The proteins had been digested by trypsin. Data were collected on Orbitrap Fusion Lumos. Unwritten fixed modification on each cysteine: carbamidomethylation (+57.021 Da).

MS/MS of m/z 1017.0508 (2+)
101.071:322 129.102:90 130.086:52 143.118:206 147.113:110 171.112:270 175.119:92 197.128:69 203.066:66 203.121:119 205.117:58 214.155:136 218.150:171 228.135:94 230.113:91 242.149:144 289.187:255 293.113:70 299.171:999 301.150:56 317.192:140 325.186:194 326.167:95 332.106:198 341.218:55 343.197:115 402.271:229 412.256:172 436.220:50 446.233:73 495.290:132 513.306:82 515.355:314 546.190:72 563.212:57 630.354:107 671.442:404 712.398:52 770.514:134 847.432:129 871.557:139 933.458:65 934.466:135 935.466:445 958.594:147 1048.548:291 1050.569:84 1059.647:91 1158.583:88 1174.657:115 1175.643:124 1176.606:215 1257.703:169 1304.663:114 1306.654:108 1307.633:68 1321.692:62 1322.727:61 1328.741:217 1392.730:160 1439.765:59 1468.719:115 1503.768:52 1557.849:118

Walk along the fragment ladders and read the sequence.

The precursor sits at m/z 1017.0508 with charge 2+, so the neutral mass is 2032.087 Da.

y ladder from the C-terminus, baseline water + proton = 19.018:
y1 147.113: +128.095 = K
y2 218.150: +71.037 = A
y3 289.187: +71.037 = A
y4 402.271: +113.084 = L/I
y5 515.355: +113.084 = L/I
y ion 671.442: +156.087 = a mass that would fit R, or G + V
y ion 770.514: +99.072 = V
y ion 871.557: +101.043 = T
y ion 958.594: +87.037 = S
y ion 1059.647: +101.053 = T
y ion 1174.657: +115.010 = D
y ion 1321.692: +147.035 = M(+15.99)
y ion 1392.730: +71.038 = A
Difference between MH+ and the last y ion: 640.36 = a stretch of undetermined residues

The b series is read from the N-terminus and starts from a proton (1.007):
b2 171.112: +170.105 = a mass that would fit A + V, or G + L/I
b3 299.171: +128.059 = Q
b4 412.256: +113.085 = L/I
b5 513.306: +101.050 = T
b7 712.398: +199.092 = a mass that would fit A + Q

b 513.306 plus y 1392.730 differs from the neutral mass plus two protons by 128.07 = Q

Sequence with mass gaps: [gap 170.105]QLTQAM[Oxidation]DTSTV[gap 156.087]LLAAK. I and L are not distinguished.

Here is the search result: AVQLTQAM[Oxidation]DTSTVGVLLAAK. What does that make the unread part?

AV accounts for the 170.105 gap (calc. 170.106).
GV accounts for the 156.087 gap (calc. 156.090).
The peptide's calculated mass is 2032.087 Da.

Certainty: 99%
Peak annotations: 299.171 [b(3)], 671.442 [y(7)], 101.071 [imm Q], 515.355 [y(5)], 171.112 [b(2)], 289.187 [y(3)], 402.271 [y(4)], 1328.741 [y(14)-CH4SO], 143.118 [a(2)], 325.186 [internal-QLT-H2O], 412.256 [b(4)], 218.150 [y(2)], 1257.703 [y(13)-CH4SO], 1392.730 [y(14)], 958.594 [y(10)], 242.149 [internal-QL], 871.557 [y(9)], 214.155 [internal-QL-CO], 770.514 [y(8)], 495.290 [b(5)-H2O], 1557.849 [y(16)-CH4SO], 343.197 [internal-QLT], 1174.657 [y(12)], 1304.663 [y(13)-NH3], 147.113 [y(1)], 228.135 [internal-VQ], 1059.647 [y(11)], 230.113 [internal-TQ], 129.102 [y(1)-H2O], 513.306 [b(5)], 1321.692 [y(13)], 301.150 [internal-TQA], 341.218 [internal-VQL], 1503.768 [y(15)-NH3], 712.398 [b(7)], 130.086 [y(1)-NH3]